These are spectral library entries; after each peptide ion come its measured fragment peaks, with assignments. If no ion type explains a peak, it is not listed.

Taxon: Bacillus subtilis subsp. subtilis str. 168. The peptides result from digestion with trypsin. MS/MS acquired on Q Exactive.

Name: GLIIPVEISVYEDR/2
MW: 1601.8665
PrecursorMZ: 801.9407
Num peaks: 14
136.08 7 immonium Y
169.13 18 int PV-CO
171.11 19 b2
175.12 25 y1
197.13 8 int PV
199.18 23 int LI-CO
227.18 13 int LI
284.20 92 b3
326.17 18 int PVE
768.35 13 y6
881.44 9 y7
1010.48 11 y8
1109.55 9 y9
1206.60 100 y10
P(correct): 99%

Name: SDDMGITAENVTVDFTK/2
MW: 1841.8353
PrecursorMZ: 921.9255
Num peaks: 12
120.08 20 immonium F
129.10 27 y1-H2O
147.11 31 y1
304.10 17 int DMG
318.09 100 b3
395.23 11 y3
506.16 30 b5
510.26 27 y4
710.38 12 y6
1123.55 14 y10
1224.60 51 y11
1394.72 15 y13
P(correct): 99%

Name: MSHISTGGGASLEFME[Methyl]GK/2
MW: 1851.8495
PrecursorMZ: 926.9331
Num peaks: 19
110.07 61 immonium H
120.08 8 immonium F
129.10 19 y1-H2O
130.09 7 y1-NH3
147.11 11 y1
204.13 21 y2
223.16 14 int HI-CO
251.15 31 int HI
329.18 14 y3-H2O
338.13 31 b3-H2O
347.19 12 y3
356.14 100 b3
441.23 21 a4
469.22 14 b4
478.23 16 y4
625.30 12 y5
1196.56 15 y12
1297.61 11 y13
1384.63 38 y14
P(correct): 90%

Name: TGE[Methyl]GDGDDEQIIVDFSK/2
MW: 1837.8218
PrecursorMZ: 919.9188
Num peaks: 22
120.08 31 immonium F
129.10 31 y1-H2O
130.09 19 y1-NH3
131.08 16 a2
147.11 44 y1
159.08 44 b2
173.06 14 int GD
201.09 19 int GE[Methyl]
234.15 87 y2
302.13 39 b3
381.21 73 y3
474.18 16 b5
496.24 93 y4
595.31 100 y5
708.39 87 y6
821.47 37 y7
949.53 13 y8
1113.43 14 b11-H2O
1193.60 19 y10
1308.63 13 y11
1480.69 12 y13
1537.69 44 y14
P(correct): 90%

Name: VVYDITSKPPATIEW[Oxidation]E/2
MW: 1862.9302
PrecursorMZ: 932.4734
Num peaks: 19
136.08 32 immonium Y
148.06 27 y1
171.15 93 a2
199.14 100 b2
279.10 21 int YD
332.12 87 y2-H2O
350.13 67 y2
367.20 7 int PPAT
378.16 26 int VYD
392.18 8 int YDI
477.23 30 b4
480.28 11 int PPATI
491.25 10 int VYDI
609.32 20 int PPATIE
861.41 6 y7
958.45 95 y8
1173.57 7 y10
1274.61 18 y11
1514.79 7 b14
P(correct): 90%